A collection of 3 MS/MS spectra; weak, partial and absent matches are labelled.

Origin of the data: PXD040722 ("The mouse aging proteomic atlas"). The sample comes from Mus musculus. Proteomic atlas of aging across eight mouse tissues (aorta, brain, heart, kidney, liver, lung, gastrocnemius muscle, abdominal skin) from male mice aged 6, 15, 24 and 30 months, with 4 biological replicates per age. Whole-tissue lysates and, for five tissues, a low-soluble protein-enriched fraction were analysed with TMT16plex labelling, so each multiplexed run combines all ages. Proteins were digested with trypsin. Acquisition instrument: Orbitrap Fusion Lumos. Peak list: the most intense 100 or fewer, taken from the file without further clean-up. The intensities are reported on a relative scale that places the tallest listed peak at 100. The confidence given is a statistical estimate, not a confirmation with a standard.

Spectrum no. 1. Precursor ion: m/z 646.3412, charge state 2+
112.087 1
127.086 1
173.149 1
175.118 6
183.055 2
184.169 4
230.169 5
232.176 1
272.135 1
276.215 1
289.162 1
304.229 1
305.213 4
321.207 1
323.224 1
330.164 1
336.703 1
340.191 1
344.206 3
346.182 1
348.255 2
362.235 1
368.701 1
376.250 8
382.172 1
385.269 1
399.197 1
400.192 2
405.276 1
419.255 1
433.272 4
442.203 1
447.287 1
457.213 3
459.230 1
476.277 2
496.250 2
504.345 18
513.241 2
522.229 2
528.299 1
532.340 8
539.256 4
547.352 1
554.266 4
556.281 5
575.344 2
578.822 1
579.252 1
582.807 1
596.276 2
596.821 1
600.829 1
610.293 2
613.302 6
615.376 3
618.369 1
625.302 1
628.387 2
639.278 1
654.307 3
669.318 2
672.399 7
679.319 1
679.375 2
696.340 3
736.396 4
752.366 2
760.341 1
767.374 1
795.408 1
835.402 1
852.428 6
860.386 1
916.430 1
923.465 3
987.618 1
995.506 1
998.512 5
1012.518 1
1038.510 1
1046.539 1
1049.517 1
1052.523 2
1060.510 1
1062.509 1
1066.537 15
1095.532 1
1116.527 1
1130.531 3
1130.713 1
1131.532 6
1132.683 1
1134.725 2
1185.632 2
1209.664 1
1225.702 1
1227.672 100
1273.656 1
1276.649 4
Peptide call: (+304.21)-AGVM(+15.99)GPP(+15.99)GNR
Est. probability: 75%
Close rivals: something unlisted 25%
Annotation:
y1 +R	175.12
y2 +N	289.16
y3 +G	346.18
y4 +P(+15.99)	459.23
y5 +P	556.28
y6 +G	613.30
y7 +M(+15.99)	760.34
y9 +GV	916.43
b1 +(+304.21)-A	376.25
b2 +G	433.27
b3 +V	532.34
b4 +M(+15.99)	679.38
b5 +G	736.40
y2-17	272.14
y4-17	442.20
y5-17	539.26
y6-17	596.28
y7-64	696.34
y8-64	795.41
y9-64	852.43
b4-64	615.38
b5-64	672.40
a1	348.26
a2	405.28
a3	504.35
internal PP(+15.99)GN	382.17
imm(R-17)	112.09
tag ion	305.21

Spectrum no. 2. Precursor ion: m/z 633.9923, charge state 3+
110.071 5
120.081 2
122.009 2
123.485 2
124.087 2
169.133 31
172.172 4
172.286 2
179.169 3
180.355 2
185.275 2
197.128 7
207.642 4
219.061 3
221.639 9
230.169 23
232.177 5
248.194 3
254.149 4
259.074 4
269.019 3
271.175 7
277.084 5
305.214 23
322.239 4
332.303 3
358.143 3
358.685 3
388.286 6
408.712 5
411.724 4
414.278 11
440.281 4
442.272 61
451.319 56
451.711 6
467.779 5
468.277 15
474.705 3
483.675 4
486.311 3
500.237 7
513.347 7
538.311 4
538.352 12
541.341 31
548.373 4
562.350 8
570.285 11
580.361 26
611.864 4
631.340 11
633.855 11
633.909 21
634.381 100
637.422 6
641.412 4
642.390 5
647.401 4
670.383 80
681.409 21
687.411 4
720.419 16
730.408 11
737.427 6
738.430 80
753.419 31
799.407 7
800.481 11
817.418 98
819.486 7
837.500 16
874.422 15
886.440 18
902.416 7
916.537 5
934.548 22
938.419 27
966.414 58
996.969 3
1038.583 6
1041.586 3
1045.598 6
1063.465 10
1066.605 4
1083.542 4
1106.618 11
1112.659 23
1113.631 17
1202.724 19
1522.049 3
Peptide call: [+304.2071]-HVEM[+15.9949]C[+45.9877]PVGTEK[+304.2071]
Est. probability: 90%
Close rivals: none in contention
Annotation:
y1 +K[+304.2071]	451.32
y2 +E	580.36
y3 +T	681.41
y4 +G	738.43
y5 +V	837.50
y6 +P	934.55
y6(2+)	467.78
y7 +C[+45.9877]	1083.54
b1 +[+304.2071]-H	442.27
b1(2+)	221.64
b2 +V	541.34
b2(2+)	271.18
b3 +E	670.38
b4 +M[+15.9949]	817.42
b5 +C[+45.9877]	966.41
b6 +P	1063.47
y2-18	562.35
y4-18	720.42
y5-18	819.49
y6-18	916.54
b4-64	753.42
b4-18	799.41
b5-64	902.42
b5-18(2+)	474.71
a1	414.28
a2	513.35
a3	642.39
a5	938.42
internal PV-28	169.13
internal PV	197.13
internal PVG	254.15
internal EM[+15.9949]-18	259.07
internal EM[+15.9949]	277.08
imm(H)	110.07
tag ion	305.21

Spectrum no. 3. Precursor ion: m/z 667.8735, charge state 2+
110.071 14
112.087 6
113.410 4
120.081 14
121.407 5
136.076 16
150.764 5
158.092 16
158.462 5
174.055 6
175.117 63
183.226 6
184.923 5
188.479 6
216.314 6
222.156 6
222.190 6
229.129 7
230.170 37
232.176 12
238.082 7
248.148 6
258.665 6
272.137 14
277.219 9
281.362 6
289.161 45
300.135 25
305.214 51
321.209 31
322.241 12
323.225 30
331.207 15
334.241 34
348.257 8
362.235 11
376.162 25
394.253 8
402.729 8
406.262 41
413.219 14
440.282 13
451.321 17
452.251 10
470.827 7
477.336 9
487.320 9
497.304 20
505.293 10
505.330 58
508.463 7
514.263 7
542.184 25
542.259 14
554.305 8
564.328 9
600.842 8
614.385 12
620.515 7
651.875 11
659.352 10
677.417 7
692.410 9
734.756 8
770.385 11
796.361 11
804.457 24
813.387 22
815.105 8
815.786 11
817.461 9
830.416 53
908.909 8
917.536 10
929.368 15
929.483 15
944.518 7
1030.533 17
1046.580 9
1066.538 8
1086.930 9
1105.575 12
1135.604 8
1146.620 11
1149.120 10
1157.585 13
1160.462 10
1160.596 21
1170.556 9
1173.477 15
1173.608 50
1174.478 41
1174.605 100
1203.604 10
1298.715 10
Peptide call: (+304.21)-TVPW(+15.99)LENR
Est. probability: 40%
Close rivals: (+304.21)-TVP(+15.99)WLENR 35%; something unlisted 25%
Localization is not certain.
Annotation under the best match:
y1 +R	175.12
y2 +N	289.16
y6	830.42
y7 +V	929.48
b1 +(+304.21)-T	406.26
b2 +V	505.33
b4 +PW(+15.99)	804.46
b5 +L	917.54
b6 +E	1046.58
y1-17	158.09
y2-17	272.14
y4-17	514.26
y6-17	813.39
b2-18	487.32
a2	477.34
parent-17(2+)	659.35
internal PW(+15.99)L	413.22
internal PW(+15.99)LE	542.26
imm(R-17)	112.09
tag ion	305.21